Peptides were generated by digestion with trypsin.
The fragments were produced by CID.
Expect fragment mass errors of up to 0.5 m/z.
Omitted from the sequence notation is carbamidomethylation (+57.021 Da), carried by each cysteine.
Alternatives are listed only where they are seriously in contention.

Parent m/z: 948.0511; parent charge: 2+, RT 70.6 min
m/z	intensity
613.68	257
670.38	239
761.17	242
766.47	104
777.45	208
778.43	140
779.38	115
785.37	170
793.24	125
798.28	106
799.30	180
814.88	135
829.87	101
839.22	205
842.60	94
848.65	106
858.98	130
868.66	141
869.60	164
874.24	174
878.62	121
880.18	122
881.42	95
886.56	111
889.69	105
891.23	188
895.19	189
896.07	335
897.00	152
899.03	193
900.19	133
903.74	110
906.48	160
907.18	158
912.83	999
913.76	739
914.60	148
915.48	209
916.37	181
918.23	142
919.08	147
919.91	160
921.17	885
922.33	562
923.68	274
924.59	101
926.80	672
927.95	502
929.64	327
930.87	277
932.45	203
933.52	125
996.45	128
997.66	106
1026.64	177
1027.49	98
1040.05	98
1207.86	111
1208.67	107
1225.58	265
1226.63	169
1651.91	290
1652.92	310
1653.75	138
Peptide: no reliable match